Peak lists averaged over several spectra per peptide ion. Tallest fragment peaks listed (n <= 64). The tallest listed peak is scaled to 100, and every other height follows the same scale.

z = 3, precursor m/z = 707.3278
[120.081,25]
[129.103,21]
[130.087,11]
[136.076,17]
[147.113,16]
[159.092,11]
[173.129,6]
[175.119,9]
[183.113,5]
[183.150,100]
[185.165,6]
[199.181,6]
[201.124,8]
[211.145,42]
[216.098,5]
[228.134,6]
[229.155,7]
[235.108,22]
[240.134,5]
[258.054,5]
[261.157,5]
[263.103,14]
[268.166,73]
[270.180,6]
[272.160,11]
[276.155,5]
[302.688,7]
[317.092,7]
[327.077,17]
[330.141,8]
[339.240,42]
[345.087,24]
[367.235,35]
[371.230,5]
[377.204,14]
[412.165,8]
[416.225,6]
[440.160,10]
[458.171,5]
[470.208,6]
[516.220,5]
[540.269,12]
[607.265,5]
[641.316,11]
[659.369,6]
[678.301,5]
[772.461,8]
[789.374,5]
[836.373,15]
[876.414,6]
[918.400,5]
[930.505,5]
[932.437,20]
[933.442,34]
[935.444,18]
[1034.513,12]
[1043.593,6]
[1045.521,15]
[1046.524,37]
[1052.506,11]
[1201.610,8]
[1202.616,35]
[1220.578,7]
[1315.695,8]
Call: C[+39.9949]GGSLINSQWVVSAAHC[+57.0215]YK
Match confidence: confident
Other candidates: -
Calculated mass: 2118.9615 Da; Explained intensity: 25%
Labelled peaks:
[120.081,25] n/a
[129.103,21] y1-H2O
[130.087,11] y1-NH3
[136.076,17] Y immonium
[147.113,16] y1
[159.092,11] W immonium
[173.129,6] n/a
[175.119,9] n/a
[183.113,5] n/a
[183.150,100] n/a
[185.165,6] n/a
[199.181,6] n/a
[201.124,8] n/a
[211.145,42] n/a
[216.098,5] n/a
[228.134,6] n/a
[229.155,7] n/a
[235.108,22] n/a
[240.134,5] n/a
[258.054,5] b3
[261.157,5] n/a
[263.103,14] n/a
[268.166,73] n/a
[270.180,6] n/a
[272.160,11] n/a
[276.155,5] n/a
[302.688,7] n/a
[317.092,7] a4
[327.077,17] b4-H2O
[330.141,8] internal NSQ
[339.240,42] n/a
[345.087,24] b4
[367.235,35] n/a
[371.230,5] internal GSLI
[377.204,14] n/a
[412.165,8] n/a
[416.225,6] n/a
[440.160,10] b5-H2O
[458.171,5] b5
[470.208,6] y3
[516.220,5] internal NSQW
[540.269,12] n/a
[607.265,5] y4
[641.316,11] n/a
[659.369,6] n/a
[678.301,5] y5
[772.461,8] n/a
[789.374,5] n/a
[836.373,15] y7
[876.414,6] n/a
[918.400,5] n/a
[930.505,5] n/a
[932.437,20] n/a
[933.442,34] n/a
[935.444,18] y8
[1034.513,12] y9
[1043.593,6] n/a
[1045.521,15] n/a
[1046.524,37] n/a
[1052.506,11] n/a
[1201.610,8] n/a
[1202.616,35] n/a
[1220.578,7] y10
[1315.695,8] n/a

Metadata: Organism(s): Escherichia coli. Precursors were fragmented using HCD.